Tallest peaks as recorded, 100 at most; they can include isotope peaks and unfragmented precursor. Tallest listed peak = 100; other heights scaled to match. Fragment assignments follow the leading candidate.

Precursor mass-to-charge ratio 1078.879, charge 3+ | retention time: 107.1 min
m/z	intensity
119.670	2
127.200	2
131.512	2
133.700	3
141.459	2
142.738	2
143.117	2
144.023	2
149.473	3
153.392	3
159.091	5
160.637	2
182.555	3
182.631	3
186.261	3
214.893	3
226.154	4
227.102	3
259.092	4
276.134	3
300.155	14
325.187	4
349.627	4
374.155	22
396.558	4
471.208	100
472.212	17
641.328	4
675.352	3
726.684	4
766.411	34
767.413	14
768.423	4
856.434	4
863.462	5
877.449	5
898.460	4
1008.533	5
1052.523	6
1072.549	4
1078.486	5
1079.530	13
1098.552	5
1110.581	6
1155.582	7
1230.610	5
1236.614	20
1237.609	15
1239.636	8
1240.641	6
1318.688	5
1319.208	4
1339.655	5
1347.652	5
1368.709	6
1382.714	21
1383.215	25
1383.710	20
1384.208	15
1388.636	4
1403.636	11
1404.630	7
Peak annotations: 374.155 y3+, 471.208 y4+, 898.460 y8+, 1052.523 y10+, 1236.614 y12+, 300.155 b3+, 641.328 b6+, 1110.581 b10+, 1239.636 b11+, 1382.714 b26++, 259.092 y2-H2O+, 1347.652 y13-NH3+, 143.117 a2+, 226.154 internal-KP, 227.102 internal-EP, 276.134 internal-FQ, 159.091 immonium W, 472.212 y4+ isotope, 1237.609 y12+ isotope, 1240.641 b11+ isotope, 1383.215 b26++ isotope, 1383.710 b26++ 2nd isotope, 1384.208 b26++ 3rd isotope
Ranked matches:
- AVEVQNKPMIEWALGGFQPSGPKGLEPPEE | highly likely
Formula: C146H224N36O45S
Calculated mass: 3233.6067 Da
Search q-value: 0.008
Organism: Homo sapiens
Precursor neutral mass: 3233.615 Da

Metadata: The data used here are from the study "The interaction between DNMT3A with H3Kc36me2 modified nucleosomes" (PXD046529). Biological source: Homo sapiens. Conditions of this sample: material: recombinant DNMT3A1 (1-427) in complex with H3Kc36me2 nucleosomes; treatment: EDC/sulfo-NHS cross-linking; extract: gel bands above DNMT3A1 1-427, tryptic digest. Proteins were subjected to digestion with trypsin. Note that the instrument was Orbitrap Fusion Lumos.